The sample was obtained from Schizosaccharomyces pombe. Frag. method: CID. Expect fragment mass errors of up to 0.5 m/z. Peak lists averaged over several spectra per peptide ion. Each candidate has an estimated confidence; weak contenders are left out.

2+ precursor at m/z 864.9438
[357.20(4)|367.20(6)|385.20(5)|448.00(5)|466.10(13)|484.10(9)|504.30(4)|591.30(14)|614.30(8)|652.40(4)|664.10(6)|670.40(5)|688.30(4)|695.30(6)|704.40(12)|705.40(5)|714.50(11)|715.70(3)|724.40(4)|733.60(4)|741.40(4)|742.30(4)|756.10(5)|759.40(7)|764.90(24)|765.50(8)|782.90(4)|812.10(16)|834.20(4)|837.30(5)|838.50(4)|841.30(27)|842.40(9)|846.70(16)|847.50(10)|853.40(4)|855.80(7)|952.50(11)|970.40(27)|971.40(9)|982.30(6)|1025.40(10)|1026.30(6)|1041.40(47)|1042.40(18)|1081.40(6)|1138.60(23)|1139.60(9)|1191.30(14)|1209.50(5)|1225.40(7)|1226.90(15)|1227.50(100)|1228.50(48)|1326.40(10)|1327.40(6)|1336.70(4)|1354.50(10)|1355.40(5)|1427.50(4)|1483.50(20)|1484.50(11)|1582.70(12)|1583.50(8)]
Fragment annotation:
504.30,y4+
591.30,y5+
704.40,y6+
841.30,y7+
970.40,y8+
1041.40,y9+
1227.50,y10+
614.30,y10++
1326.40,y11+
1427.50,y12+
714.50,y12++
764.90,y13++
688.30,b6+
759.40,b7+
1025.40,b9+
1138.60,b10+
1225.40,b11+
1354.50,b12+
1483.50,b13+
1582.70,b14+
357.20,y3-H2O+
952.50,y8-H2O+
1209.50,y10-H2O+
385.20,b4-H2O+
484.10,b5-H2O+
670.40,b6-H2O+
741.40,b7-H2O+
1336.70,b12-H2O+
855.80,parent-H2O++
705.40,y6+ M+1
842.40,y7+ M+1
971.40,y8+ M+1
1026.30,b9+ M+1
1042.40,y9+ M+1
1139.60,b10+ M+1
1228.50,y10+ M+1
1327.40,y11+ M+1
1355.40,b12+ M+1
1484.50,b13+ M+1
1583.50,b14+ M+1
Sequence: SLTTVWAEHLSEEVK [0.99]
Calculated monoisotopic mass: 1727.8730 Da
Share of listed intensity explained: 77%
Bond coverage: 13 of 14